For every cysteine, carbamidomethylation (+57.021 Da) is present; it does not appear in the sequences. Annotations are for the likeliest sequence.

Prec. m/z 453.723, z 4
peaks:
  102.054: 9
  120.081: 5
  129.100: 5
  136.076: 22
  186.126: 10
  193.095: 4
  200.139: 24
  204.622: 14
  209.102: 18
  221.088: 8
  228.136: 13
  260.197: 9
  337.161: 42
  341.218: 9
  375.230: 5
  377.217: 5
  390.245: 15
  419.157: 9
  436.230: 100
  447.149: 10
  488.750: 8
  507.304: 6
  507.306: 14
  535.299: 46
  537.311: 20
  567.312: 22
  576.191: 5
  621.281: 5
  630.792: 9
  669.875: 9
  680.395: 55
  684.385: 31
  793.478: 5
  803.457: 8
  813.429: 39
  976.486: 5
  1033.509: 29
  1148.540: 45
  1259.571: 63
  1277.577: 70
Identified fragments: 102.05 -> imm(E) | 120.08 -> imm(F) | 136.08 -> imm(Y) | 200.14 -> internal QV-CO | 209.10 -> b2 | 228.14 -> internal QV | 337.16 -> b3 | 390.25 -> y3 | 436.23 -> b4 | 488.75 -> y7^2 | 507.30 -> a5 | 535.30 -> b5 | 537.31 -> y4 | 684.39 -> y5 | 813.43 -> y6 | 976.49 -> y7 | 1033.51 -> y8 | 1148.54 -> y9 | 1259.57 -> y10-H2O | 1277.58 -> y10
Top hit: AHQVVEDGYEFFSKR, probability 99%
Modified residues: none
Elemental formula: C82H118N22O25
Share of listed intensity explained: 73%
Bonds covered: 11 of 14
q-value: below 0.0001
Order taken from the database: A1-H2, S13-R15

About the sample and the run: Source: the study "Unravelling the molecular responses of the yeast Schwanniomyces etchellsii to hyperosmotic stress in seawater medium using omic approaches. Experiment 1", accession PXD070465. Sample details: organism: Schwanniomyces etchellsii; strain: CECT 11406; material: yeast cells. The digesting enzyme was trypsin. Which instrument? TripleTOF 6600+.